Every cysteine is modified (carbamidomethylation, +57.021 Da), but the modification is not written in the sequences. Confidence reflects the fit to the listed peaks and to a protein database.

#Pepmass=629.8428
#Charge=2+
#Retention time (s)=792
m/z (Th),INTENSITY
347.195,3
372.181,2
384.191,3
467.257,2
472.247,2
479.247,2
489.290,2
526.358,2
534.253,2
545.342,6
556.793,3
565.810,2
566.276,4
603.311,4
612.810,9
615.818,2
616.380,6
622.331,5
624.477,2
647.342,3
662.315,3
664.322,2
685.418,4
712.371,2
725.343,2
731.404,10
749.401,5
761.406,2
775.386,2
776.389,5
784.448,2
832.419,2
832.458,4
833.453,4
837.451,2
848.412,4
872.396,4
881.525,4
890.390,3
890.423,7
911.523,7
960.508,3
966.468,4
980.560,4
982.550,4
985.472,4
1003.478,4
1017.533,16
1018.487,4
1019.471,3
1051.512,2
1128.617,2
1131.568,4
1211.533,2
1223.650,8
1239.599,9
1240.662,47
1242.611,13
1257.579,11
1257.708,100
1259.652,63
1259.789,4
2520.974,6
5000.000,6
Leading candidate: QLGQTDAELRK
Confidence in the match: probable, 90%
Modified residues: none; Mass error: +2.6 ppm; Matched intensity: 11%; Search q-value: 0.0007; Order taken from the database: E8-R10
Peaks accounted for: {"y4+": 545.342, "y5+": 616.380, "y6+": 731.404, "y7+": 832.458, "y8+": 960.508, "y9+": 1017.533, "y10++": 565.810, "b10++": 556.793, "y8-NH3++": 472.247}

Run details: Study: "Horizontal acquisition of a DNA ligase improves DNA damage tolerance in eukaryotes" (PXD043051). The sample originates from Adineta vaga. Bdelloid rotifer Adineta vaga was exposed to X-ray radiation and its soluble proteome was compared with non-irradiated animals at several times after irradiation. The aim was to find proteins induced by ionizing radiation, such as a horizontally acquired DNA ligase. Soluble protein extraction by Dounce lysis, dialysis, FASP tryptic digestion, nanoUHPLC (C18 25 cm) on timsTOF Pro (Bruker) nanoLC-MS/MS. Sample details: material: whole animal soluble protein extract. Peptides were produced with trypsin as the protease. For these measurements the instrument was timsTOF Pro.